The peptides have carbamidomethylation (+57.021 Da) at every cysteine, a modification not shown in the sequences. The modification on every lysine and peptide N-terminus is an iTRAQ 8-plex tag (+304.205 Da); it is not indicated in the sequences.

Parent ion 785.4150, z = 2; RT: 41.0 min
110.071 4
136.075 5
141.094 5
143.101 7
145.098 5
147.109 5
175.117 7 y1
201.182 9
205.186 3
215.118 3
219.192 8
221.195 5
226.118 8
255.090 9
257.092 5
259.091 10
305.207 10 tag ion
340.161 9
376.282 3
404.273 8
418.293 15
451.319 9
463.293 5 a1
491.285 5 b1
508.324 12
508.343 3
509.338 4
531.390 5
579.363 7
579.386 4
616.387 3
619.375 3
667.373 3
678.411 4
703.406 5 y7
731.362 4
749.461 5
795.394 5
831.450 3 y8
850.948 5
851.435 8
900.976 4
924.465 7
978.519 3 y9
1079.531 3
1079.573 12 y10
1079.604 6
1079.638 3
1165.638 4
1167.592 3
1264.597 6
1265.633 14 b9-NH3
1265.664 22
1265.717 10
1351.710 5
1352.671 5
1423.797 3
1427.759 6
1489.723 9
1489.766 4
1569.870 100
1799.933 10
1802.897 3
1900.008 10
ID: WTFQSALGSLR
Confidence: 0.90
Runners-up: n/a
Mods: only the fixed ones
Chemical formula: C65[13C]7H112N19[15N]O19
Monoisotopic mass: 1568.8618 Da
Error: -29.5 ppm
Precursor neutral mass: 1568.815 Da
Order not shown by the fragments: S5-L10

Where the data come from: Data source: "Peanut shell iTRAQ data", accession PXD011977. The specimen is from Arachis hypogaea. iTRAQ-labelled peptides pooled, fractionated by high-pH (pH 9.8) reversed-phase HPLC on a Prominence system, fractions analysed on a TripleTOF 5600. Sample conditions: run type: fraction series; material: shell; extract: high-pH reversed-phase peptide fraction; itraq channels: mixed treatment conditions. Protease: trypsin. The measurements were made on TripleTOF 5600.